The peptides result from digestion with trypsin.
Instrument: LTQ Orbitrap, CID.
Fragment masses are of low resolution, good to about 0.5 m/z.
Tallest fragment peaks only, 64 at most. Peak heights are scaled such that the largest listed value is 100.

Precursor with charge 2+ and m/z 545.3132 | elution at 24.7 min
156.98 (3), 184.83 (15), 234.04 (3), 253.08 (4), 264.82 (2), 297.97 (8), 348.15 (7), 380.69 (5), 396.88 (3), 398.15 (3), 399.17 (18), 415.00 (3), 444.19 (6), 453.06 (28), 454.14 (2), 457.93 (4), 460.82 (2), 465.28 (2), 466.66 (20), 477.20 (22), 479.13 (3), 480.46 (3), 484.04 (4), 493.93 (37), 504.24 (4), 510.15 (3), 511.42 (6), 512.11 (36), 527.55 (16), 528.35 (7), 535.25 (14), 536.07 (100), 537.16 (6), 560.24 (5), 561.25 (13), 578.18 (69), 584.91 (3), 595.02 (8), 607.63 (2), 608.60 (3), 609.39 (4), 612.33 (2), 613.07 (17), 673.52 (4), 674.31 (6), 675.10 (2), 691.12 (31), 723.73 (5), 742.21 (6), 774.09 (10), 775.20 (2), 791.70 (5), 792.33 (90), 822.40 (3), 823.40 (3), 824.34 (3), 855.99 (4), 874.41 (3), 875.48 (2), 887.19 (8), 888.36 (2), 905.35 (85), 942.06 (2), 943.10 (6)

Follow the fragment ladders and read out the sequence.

In neutral form, the 2+ precursor at m/z 545.3132 has a mass of 1088.612 Da.

y-ion series, C-terminus onward, starting at 19.018 (water plus a proton):
y2 234.04: +215.02 = tentatively K/Q + S, or N + T, order unknown
y3 348.15: +114.11 = N
y4 477.20: +129.05 = E
y5 578.18: +100.98 = T
y6 691.12: +112.94 = L/I
y7 792.33: +101.21 = T
y8 905.35: +113.02 = L/I
MH+ - last y ion: 184.27 = tentatively A + L/I, or P + S, order unknown

Beginning at a proton (1.007), read the b ions from the N-terminus:
b2 184.83: +183.82 = tentatively A + L/I, or P + S, order unknown
b3 297.97: +113.14 = L/I
b4 399.17: +101.20 = T
b5 512.11: +112.94 = L/I
b6 613.07: +100.96 = T
b7 742.21: +129.14 = E
What remains between the final b ion and the whole peptide (MH+, less water)? 329.40 = a stretch that the mass alone does not identify

Result: (183.82 Da)LTLTEN(215.02 Da), incomplete where a mass is shown. Any L could be I.

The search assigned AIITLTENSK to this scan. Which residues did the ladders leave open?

The gap of 183.82 is AI, calculated 184.121.
The gap of 215.02 is SK, calculated 215.127.
Peptide mass: 1088.608 Da (calculated).

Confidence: 99%
Ion assignments:
536.07 → p-H2O(2+)
792.33 → y7
905.35 → y8
578.18 → y5
512.11 → b5
691.12 → y6
453.06 → y8(2+)
477.20 → y4
399.17 → b4
613.07 → b6
184.83 → b2
561.25 → y5-NH3
297.97 → b3
348.15 → y3
742.21 → b7
560.24 → y5-H2O
234.04 → y2
156.98 → a2